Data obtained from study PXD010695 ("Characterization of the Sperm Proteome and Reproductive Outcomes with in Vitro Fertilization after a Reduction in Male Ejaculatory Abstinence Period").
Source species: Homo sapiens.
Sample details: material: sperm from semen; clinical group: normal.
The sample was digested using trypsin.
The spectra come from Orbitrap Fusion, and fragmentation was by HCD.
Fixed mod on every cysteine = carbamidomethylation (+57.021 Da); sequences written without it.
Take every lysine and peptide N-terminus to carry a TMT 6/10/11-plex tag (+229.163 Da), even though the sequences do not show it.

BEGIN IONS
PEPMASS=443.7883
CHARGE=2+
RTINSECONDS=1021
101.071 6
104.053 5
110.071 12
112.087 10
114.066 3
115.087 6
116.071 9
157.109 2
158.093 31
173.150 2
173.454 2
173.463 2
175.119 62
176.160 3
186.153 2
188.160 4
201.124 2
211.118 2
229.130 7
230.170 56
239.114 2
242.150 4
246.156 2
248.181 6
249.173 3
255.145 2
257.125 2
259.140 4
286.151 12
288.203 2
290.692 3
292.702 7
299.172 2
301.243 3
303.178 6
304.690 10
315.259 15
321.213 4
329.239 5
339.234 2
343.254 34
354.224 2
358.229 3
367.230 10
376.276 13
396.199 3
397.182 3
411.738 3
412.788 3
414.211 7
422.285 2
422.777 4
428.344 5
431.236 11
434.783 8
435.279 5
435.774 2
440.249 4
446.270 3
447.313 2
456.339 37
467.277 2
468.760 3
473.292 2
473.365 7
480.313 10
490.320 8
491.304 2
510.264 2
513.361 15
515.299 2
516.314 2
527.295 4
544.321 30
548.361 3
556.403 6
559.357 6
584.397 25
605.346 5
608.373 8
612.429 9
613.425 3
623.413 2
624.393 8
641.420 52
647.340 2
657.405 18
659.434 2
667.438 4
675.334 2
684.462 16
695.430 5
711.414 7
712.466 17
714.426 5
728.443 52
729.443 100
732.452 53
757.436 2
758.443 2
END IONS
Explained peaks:
m/z 175.119: y1 +R
m/z 246.156: y2 +A
m/z 303.178: y3 +G
m/z 431.236: y5 +GA
m/z 544.321: y6 +L
m/z 343.254: b1 +I
m/z 456.339: b2 +L
m/z 513.361: b3 +G
m/z 584.397: b4 +A
m/z 641.420: b5 +G
m/z 157.109: y1-18
m/z 158.093: y1-17
m/z 229.130: y2-17
m/z 286.151: y3-17
m/z 414.211: y5-17
m/z 527.295: y6-17
m/z 623.413: b5-18
m/z 315.259: a1
m/z 428.344: a2
m/z 556.403: a4
m/z 613.425: a5
m/z 434.783: precursor-18^2+
m/z 435.279: precursor-17^2+
m/z 242.150: LGA internal
m/z 257.125: GAGA internal
m/z 299.172: LGAG internal
m/z 112.087: Imm-R-17
m/z 230.170: whole tag
Peptide matches:
1. ILGAGAR (prob. 99%)
Mods: only the fixed ones
Chemical formula: C36[13C]4H72N11[15N]O10
Mass error: +2.4 ppm
Intensity explained: 46%
Protein's organism: Homo sapiens
Measured neutral mass: 885.562 Da
Order not fixed by the main ion series: none